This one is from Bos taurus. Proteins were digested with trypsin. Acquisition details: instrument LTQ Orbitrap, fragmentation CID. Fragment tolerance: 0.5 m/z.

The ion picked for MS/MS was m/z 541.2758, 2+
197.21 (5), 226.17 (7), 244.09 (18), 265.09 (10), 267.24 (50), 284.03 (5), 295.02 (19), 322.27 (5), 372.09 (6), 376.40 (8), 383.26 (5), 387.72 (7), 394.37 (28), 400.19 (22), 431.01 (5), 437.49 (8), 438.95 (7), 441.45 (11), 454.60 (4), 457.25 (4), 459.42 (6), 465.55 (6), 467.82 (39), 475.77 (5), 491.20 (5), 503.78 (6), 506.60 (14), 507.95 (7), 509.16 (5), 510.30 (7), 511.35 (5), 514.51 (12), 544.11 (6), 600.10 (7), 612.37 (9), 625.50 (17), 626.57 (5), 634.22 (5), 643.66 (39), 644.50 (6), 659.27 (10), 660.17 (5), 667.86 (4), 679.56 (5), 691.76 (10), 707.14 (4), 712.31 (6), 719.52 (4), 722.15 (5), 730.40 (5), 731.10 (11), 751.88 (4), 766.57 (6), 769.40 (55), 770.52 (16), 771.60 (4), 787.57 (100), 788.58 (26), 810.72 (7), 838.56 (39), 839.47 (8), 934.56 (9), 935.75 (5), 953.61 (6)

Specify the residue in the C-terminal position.
It is lysine (K).

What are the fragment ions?
244.09 [y2], 265.09 [y5^2+], 643.66 [y6], 730.40 [y7], 787.57 [y8], 394.37 [y8^2+], 934.56 [y9], 467.82 [y9^2+], 295.02 [b2], 838.56 [b8], 226.17 [y2-18], 625.50 [y6-18], 267.24 [a2], 644.50 [y6 13C], 788.58 [y8 13C], 839.47 [b8 13C], 935.75 [y9 13C]

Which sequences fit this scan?
FFGSDRGAPK
Chance of being right: 99%